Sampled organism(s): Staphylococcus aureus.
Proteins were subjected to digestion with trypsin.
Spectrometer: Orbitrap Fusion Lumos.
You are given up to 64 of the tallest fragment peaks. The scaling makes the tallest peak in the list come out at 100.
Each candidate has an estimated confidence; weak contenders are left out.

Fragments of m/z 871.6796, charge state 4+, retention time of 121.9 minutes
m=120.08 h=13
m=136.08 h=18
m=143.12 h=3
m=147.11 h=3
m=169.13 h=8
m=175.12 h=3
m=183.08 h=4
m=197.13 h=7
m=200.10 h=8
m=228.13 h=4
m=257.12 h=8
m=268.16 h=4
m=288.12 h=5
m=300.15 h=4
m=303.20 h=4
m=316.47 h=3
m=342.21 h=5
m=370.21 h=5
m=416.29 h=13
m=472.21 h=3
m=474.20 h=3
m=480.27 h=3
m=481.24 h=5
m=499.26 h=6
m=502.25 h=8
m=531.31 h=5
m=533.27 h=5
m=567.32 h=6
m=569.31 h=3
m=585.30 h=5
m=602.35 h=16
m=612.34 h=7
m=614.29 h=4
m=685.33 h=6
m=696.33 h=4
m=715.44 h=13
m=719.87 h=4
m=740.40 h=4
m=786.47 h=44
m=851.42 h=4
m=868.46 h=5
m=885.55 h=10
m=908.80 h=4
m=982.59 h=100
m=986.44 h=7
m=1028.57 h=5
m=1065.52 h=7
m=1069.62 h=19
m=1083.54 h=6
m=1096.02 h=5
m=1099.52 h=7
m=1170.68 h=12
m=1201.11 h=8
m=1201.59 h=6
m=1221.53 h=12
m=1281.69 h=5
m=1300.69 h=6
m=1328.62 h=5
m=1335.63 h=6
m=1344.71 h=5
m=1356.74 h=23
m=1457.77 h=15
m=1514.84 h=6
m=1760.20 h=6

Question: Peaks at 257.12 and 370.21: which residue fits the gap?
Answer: They sit 113.09 apart, and that matches leucine or isoleucine (L/I) (residue mass 113.08).

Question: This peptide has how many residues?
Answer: The peptide has 34 residues.

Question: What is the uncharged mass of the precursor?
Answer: 3482.689 Da [(m/z − 1.00728) × 4].

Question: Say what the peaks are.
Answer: y1 +K = 147.11, y3 +GV = 303.20, y4 +L = 416.29, y5 +D = 531.31, y6 +A = 602.35, y7 +L = 715.44, y8 +A = 786.47, y9 +V = 885.55, y10 +P = 982.59, y11 +S = 1069.62, y12 +T = 1170.68, y14 +GE = 1356.74, y15 +T = 1457.77, b2 +AQ = 200.10, b3 +G = 257.12, b4 +L = 370.21, b5 +E = 499.26, b6 +I = 612.34, b8 +GA = 740.40, b9 +Q = 868.46, b11 +NT = 1083.54, y13-18 = 1281.69, b2-17 = 183.08, b5-18 = 481.24, b9-17 = 851.42, b11-18 = 1065.52, a4 = 342.21, internal PV-28 = 169.13, internal PV = 197.13, internal PVA = 268.16, internal TGE = 288.12, internal GLE = 300.15, internal PVALAD = 567.32, imm. F = 120.08, imm. Y = 136.08

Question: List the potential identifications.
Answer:
1) AQGLEIGAQNTYFEDNGAFTGETSPVALADLGVK (99%)